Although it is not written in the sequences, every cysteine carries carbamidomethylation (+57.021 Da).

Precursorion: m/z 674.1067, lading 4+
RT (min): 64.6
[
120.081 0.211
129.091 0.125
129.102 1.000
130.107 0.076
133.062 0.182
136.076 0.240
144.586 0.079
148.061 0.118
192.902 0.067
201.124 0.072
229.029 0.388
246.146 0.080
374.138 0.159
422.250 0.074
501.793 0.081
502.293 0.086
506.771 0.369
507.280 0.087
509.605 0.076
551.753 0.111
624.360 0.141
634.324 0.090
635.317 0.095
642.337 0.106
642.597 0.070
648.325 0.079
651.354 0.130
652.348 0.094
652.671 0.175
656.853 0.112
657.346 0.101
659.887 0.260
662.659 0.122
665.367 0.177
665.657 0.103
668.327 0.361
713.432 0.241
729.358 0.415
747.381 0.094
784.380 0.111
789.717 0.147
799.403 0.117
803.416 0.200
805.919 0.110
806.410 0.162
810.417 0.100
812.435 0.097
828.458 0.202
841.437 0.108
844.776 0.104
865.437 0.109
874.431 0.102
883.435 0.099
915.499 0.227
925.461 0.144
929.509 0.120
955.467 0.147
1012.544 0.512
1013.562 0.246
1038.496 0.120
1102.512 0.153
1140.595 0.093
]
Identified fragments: y7 at 713.432; y8 at 828.458; y9 at 915.499; y10 at 1012.544; y10^2 at 506.771; y12 at 1140.595; b15^2 at 805.919; b16^2 at 841.437; b12-NH3^2 at 648.325; F immonium at 120.081
ID: KLGDQHADKAFTIQGAPSDSGPLRIA (confidence 0.60)

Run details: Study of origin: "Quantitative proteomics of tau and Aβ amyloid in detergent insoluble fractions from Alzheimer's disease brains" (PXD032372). The material is from Homo sapiens. The sample: material: frontal cortex; clinical group: Alzheimer's disease. enzyme=Lys-N. Instrument and fragmentation method: Orbitrap Eclipse, HCD.